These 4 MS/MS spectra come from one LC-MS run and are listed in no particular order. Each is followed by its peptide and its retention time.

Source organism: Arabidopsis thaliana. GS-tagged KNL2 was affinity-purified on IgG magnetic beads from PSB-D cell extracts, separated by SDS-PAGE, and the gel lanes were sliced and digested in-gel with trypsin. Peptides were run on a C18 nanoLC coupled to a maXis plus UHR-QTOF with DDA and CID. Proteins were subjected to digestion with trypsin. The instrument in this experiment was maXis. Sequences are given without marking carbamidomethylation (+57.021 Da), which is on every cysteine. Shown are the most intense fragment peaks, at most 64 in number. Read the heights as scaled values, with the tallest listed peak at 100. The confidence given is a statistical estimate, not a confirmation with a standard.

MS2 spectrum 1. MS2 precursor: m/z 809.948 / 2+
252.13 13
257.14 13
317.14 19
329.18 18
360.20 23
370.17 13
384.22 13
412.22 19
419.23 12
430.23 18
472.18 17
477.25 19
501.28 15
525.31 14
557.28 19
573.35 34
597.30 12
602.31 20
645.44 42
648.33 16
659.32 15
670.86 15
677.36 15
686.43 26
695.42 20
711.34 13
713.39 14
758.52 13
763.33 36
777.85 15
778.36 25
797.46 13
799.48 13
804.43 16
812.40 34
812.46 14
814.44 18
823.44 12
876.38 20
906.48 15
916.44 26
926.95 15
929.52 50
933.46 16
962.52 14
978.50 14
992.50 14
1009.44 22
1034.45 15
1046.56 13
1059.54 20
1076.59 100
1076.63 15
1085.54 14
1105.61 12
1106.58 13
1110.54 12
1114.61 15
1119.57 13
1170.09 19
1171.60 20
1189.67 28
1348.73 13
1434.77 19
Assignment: IASGTIFNEIIVWR
Confidence in the match: near certain
Peaks accounted for:
252.13 13 ?
257.14 13 ?
317.14 19 int(ASGT)
329.18 18 b4
360.20 23 ?
370.17 13 ?
384.22 13 ?
412.22 19 b5-H2O
419.23 12 int(GTIF)
430.23 18 b5
472.18 17 ?
477.25 19 ?
501.28 15 ?
525.31 14 b6-H2O
557.28 19 ?
573.35 34 y4
597.30 12 ?
602.31 20 ?
645.44 42 ?
648.33 16 ?
659.32 15 ?
670.86 15 ?
677.36 15 ?
686.43 26 y5
695.42 20 ?
711.34 13 ?
713.39 14 ?
758.52 13 ?
763.33 36 ?
777.85 15 ?
778.36 25 ?
797.46 13 y6-H2O
799.48 13 ?
804.43 16 b8
812.40 34 ?
812.46 14 ?
814.44 18 ?
823.44 12 ?
876.38 20 ?
906.48 15 ?
916.44 26 b9-NH3
926.95 15 ?
929.52 50 y7
933.46 16 b9
962.52 14 ?
978.50 14 ?
992.50 14 ?
1009.44 22 ?
1034.45 15 ?
1046.56 13 b10
1059.54 20 ?
1076.59 100 y8
1076.63 15 ?
1085.54 14 ?
1105.61 12 ?
1106.58 13 ?
1110.54 12 ?
1114.61 15 ?
1119.57 13 ?
1170.09 19 ?
1171.60 20 ?
1189.67 28 y9
1348.73 13 ?
1434.77 19 y12
tR = 66.2 min

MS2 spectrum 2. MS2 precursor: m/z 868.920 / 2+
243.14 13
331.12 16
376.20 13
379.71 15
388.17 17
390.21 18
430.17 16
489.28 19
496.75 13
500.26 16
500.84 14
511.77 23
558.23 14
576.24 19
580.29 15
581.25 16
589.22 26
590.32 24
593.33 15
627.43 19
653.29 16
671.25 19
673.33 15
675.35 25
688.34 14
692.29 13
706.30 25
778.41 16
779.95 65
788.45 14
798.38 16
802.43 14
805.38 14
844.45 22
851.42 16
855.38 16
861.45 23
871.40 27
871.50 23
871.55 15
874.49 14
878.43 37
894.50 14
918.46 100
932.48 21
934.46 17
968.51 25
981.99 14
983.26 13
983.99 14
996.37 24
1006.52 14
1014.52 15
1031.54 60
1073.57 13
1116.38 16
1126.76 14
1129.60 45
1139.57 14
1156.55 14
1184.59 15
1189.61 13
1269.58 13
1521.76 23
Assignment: SQDFEVLGWWSLNR
Confidence in the match: near certain
Peaks accounted for:
243.14 13 ?
331.12 16 b3
376.20 13 ?
379.71 15 ?
388.17 17 ?
390.21 18 ?
430.17 16 ?
489.28 19 y4
496.75 13 ?
500.26 16 ?
500.84 14 ?
511.77 23 ?
558.23 14 ?
576.24 19 ?
580.29 15 ?
581.25 16 ?
589.22 26 b5-H2O
590.32 24 ?
593.33 15 ?
627.43 19 ?
653.29 16 ?
671.25 19 ?
673.33 15 ?
675.35 25 y5
688.34 14 ?
692.29 13 ?
706.30 25 b6
778.41 16 ?
779.95 65 ?
788.45 14 ?
798.38 16 ?
802.43 14 ?
805.38 14 ?
844.45 22 ?
851.42 16 ?
855.38 16 ?
861.45 23 ?
871.40 27 ?
871.50 23 ?
871.55 15 ?
874.49 14 ?
878.43 37 ?
894.50 14 ?
918.46 100 y7
932.48 21 ?
934.46 17 ?
968.51 25 ?
981.99 14 ?
983.26 13 ?
983.99 14 ?
996.37 24 ?
1006.52 14 ?
1014.52 15 y8-NH3
1031.54 60 y8
1073.57 13 ?
1116.38 16 ?
1126.76 14 ?
1129.60 45 ?
1139.57 14 ?
1156.55 14 ?
1184.59 15 ?
1189.61 13 ?
1269.58 13 ?
1521.76 23 y12
tR = 67.8 min

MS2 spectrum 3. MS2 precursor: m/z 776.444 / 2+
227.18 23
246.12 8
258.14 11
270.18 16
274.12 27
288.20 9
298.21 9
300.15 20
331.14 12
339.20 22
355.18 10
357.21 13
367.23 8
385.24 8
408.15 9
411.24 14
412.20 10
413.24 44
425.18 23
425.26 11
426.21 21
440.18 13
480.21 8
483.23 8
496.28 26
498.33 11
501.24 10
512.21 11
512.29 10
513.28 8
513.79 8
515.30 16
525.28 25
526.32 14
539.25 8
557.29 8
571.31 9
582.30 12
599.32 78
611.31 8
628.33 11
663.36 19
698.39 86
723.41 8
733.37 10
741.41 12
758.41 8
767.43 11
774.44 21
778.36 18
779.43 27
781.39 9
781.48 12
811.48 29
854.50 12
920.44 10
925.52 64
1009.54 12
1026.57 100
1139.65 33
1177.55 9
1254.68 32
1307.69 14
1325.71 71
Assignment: LIADLTNLVSSHIR
Confidence in the match: near certain
Peaks accounted for:
227.18 23 b2
246.12 8 ?
258.14 11 ?
270.18 16 ?
274.12 27 ?
288.20 9 y2
298.21 9 b3
300.15 20 int(IAD)
331.14 12 ?
339.20 22 ?
355.18 10 ?
357.21 13 ?
367.23 8 ?
385.24 8 a4
408.15 9 ?
411.24 14 ?
412.20 10 ?
413.24 44 b4
425.18 23 ?
425.26 11 y3
426.21 21 ?
440.18 13 ?
480.21 8 ?
483.23 8 ?
496.28 26 ?
498.33 11 a5
501.24 10 ?
512.21 11 ?
512.29 10 y4
513.28 8 ?
513.79 8 y9^2+
515.30 16 ?
525.28 25 ?
526.32 14 b5
539.25 8 ?
557.29 8 ?
571.31 9 ?
582.30 12 y5-NH3
599.32 78 y5
611.31 8 ?
628.33 11 ?
663.36 19 y12^2+
698.39 86 y6
723.41 8 b7-H2O
733.37 10 ?
741.41 12 b7
758.41 8 ?
767.43 11 precursor-H2O^2+
774.44 21 ?
778.36 18 ?
779.43 27 ?
781.39 9 ?
781.48 12 ?
811.48 29 y7
854.50 12 b8
920.44 10 ?
925.52 64 y8
1009.54 12 y9-NH3
1026.57 100 y9
1139.65 33 y10
1177.55 9 ?
1254.68 32 y11
1307.69 14 y12-H2O
1325.71 71 y12
tR = 52.8 min

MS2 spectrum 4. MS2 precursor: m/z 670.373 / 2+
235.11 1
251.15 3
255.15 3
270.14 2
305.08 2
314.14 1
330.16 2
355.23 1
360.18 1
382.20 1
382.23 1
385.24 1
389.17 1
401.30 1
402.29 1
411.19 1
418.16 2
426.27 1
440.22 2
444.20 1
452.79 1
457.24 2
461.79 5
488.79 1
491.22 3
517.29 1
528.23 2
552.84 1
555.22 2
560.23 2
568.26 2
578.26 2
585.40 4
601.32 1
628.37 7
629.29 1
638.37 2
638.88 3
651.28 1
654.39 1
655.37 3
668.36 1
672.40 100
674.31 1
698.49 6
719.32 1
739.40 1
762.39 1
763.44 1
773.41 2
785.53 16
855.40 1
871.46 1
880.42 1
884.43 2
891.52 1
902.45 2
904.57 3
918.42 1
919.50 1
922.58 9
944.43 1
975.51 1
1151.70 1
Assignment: [Acetyl]-M[Oxidation]DLHSLALILR
Confidence in the match: near certain
Peaks accounted for:
235.11 1 ?
251.15 3 ?
255.15 3 ?
270.14 2 ?
305.08 2 b2
314.14 1 ?
330.16 2 ?
355.23 1 ?
360.18 1 ?
382.20 1 ?
382.23 1 ?
385.24 1 ?
389.17 1 ?
401.30 1 ?
402.29 1 ?
411.19 1 ?
418.16 2 b3
426.27 1 ?
440.22 2 ?
444.20 1 ?
452.79 1 y8-H2O^2+
457.24 2 ?
461.79 5 y8^2+
488.79 1 ?
491.22 3 b4-CH4SO
517.29 1 ?
528.23 2 ?
552.84 1 ?
555.22 2 b4
560.23 2 ?
568.26 2 ?
578.26 2 b5-CH4SO
585.40 4 y5
601.32 1 ?
628.37 7 ?
629.29 1 ?
638.37 2 precursor-CH4SO^2+
638.88 3 ?
651.28 1 ?
654.39 1 ?
655.37 3 ?
668.36 1 ?
672.40 100 ?
674.31 1 ?
698.49 6 y6
719.32 1 ?
739.40 1 ?
762.39 1 ?
763.44 1 ?
773.41 2 ?
785.53 16 y7
855.40 1 ?
871.46 1 ?
880.42 1 ?
884.43 2 ?
891.52 1 ?
902.45 2 ?
904.57 3 y8-H2O
918.42 1 ?
919.50 1 ?
922.58 9 y8
944.43 1 ?
975.51 1 ?
1151.70 1 ?
tR = 61.1 min